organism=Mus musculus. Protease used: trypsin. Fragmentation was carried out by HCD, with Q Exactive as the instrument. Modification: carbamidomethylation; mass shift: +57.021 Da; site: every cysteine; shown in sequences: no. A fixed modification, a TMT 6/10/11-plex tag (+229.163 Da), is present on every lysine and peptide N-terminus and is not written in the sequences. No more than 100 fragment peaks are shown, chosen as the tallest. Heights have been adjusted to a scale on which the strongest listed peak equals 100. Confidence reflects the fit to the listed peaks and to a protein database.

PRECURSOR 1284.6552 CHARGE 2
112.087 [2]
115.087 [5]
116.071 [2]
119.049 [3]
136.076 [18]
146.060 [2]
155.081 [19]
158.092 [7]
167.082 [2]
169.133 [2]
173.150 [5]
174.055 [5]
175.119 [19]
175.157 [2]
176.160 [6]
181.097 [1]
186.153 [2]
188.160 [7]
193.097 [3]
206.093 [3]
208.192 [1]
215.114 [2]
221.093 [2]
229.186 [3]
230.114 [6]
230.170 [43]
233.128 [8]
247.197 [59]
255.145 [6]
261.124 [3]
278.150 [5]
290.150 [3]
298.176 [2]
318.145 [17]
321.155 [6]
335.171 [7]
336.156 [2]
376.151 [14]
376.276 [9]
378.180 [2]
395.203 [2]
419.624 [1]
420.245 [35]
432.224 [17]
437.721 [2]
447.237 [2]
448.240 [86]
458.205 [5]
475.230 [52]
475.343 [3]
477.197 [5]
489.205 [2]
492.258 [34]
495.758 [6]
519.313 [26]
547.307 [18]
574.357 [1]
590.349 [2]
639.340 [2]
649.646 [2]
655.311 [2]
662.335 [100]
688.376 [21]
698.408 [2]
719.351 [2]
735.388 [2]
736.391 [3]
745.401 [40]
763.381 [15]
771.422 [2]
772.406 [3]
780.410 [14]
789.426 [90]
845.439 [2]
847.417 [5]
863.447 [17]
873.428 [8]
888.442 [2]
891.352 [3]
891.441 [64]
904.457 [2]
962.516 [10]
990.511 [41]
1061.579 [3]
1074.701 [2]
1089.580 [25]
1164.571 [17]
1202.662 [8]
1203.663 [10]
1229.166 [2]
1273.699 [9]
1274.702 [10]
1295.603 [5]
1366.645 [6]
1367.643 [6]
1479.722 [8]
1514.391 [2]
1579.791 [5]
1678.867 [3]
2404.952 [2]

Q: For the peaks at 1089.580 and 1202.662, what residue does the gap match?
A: The gap is 113.082, which matches leucine or isoleucine (L/I), residue mass 113.084.

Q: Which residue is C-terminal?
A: That is arginine (R).

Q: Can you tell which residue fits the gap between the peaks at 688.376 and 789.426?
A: A gap of 101.050 fits threonine (T), residue mass 101.048.

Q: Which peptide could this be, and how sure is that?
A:
  W[Dioxidation]VDTQVVLAMPYDTPVPGYR (good, 90%)

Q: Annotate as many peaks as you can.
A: 112.087 = immonium R-NH3, 136.076 = immonium Y, 155.081 = int(PG), 158.092 = y1-NH3, 175.119 = y1, 193.097 = int(GY-CO), 221.093 = int(GY), 230.114 = int(TQ), 230.170 = tag ion, 233.128 = int(PY-CO), 261.124 = int(PY), 298.176 = int(TPV), 318.145 = int(PGY), 321.155 = y2-NH3, 376.151 = int(PYD), 378.180 = y3-NH3, 395.203 = y3, 420.245 = a1, 448.240 = b1, 475.230 = y4-NH3, 477.197 = int(PYDT), 492.258 = y4, 519.313 = a2, 547.307 = b2, 662.335 = b3, 688.376 = y6, 735.388 = a4, 763.381 = b4, 771.422 = y7-H2O, 772.406 = y7-NH3, 789.426 = y7, 863.447 = a5, 873.428 = b5-H2O, 891.441 = b5, 904.457 = y8, 962.516 = a6, 990.511 = b6, 1061.579 = a7, 1089.580 = b7, 1164.571 = y10, 1202.662 = b8, 1203.663 = b8 13C, 1273.699 = b9, 1274.702 = b9 13C, 1295.603 = y11, 1366.645 = y12, 1367.643 = y12 13C, 1479.722 = y13

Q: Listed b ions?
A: b1, b2, b3, b4, b5, b6, b7, b8 and b9.

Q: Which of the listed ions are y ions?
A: y1, y3, y4, y6, y7, y8, y10, y11, y12 and y13.

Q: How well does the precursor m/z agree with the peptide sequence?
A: We calculate m/z 1284.6539, so the error is +1.0 ppm.

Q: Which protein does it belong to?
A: Glycogen phosphorylase, muscle form (Pygm, Q9WUB3), residues 216 to 235 (shared; other genes: 1).